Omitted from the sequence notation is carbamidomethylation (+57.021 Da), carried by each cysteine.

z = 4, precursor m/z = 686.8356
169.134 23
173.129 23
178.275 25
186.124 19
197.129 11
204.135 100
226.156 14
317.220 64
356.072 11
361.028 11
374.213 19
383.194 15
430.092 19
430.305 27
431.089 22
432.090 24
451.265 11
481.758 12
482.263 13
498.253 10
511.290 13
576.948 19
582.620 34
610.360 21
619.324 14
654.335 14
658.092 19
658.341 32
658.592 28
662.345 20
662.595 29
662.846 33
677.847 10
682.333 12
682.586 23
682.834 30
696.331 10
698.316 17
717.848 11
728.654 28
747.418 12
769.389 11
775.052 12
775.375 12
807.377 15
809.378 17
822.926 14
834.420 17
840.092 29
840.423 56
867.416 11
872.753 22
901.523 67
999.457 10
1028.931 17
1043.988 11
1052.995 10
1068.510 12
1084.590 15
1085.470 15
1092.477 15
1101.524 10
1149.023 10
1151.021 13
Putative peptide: KPVGEVHSQFSTGHANS(ph)PCTIIIGK
Certainty: very strong
Mods: phosphorylation on S17 | Molecular formula: C116H187N34O39PS | Theoretical neutral mass: 2743.3153 Da | Error: -0.7 ppm | Intensity explained: 54% | Bond coverage: 12 of 24 | Precursor neutral mass: 2743.313 Da | Residues whose order the peaks leave open: G4-E5, S8-Q9, F10-G13, H14-S17, P18-I21, G24-K25
Fragment ions:
PV-CO internal 169.134
y2-H2O 186.124
PV internal 197.129
y2 204.135
b2 226.156
y3 317.220
b7++ 374.213
PVGE internal 383.194
y4 430.305
y8++ 451.265
b9++ 481.758
PVGEV internal 482.263
b5 511.290
b6 610.360
PVGEVH internal 619.324
precursor-H3PO4++++ 662.345
precursor-H3PO4++++ 13C 662.595
precursor-H3PO4++++ 13C2 662.846
b13++ 677.847
precursor-H2O++++ 682.333
precursor-NH3++++ 682.586
precursor-NH3++++ 13C 682.834
b7 747.418
y22+++ 807.377
y15-H2O++ 809.378
y24+++ 872.753
y8 901.523
y18++ 999.457
y10-H3PO4 1084.590
b20-H2O++ 1092.477
b21-H2O++ 1149.023

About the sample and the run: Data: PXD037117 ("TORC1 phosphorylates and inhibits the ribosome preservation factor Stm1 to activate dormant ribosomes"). Species listed for the study: Saccharomyces cerevisiae and Homo sapiens. Conditions of this sample: extract: phosphopeptides (Fe(III)-IMAC enrichment). These spectra were measured on Orbitrap Fusion Lumos.